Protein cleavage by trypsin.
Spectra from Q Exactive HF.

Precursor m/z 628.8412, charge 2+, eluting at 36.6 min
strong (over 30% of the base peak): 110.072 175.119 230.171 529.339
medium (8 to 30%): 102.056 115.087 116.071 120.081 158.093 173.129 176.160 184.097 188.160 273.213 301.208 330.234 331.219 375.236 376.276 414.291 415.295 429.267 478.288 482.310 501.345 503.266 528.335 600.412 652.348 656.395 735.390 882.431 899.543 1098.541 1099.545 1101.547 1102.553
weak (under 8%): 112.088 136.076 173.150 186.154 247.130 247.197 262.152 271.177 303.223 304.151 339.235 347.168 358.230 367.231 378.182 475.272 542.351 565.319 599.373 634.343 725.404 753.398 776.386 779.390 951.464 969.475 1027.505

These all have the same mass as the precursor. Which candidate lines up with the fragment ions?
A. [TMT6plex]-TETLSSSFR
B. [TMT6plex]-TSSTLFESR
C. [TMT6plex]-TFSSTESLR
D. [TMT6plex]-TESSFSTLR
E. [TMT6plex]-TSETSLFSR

Option C.

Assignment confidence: high, 99%
Ions assigned:
102.056: imm. E
112.088: imm. R-17
120.081: imm. F
158.093: y1-17
175.119: y1
230.171: intact tag
271.177: y2-17
303.223: a1
331.219: b1
375.236: y3
478.288: b2
565.319: b3
634.343: b4-18
652.348: b4
725.404: a5
735.390: b5-18
753.398: b5
779.390: y7
951.464: b7-18
969.475: b7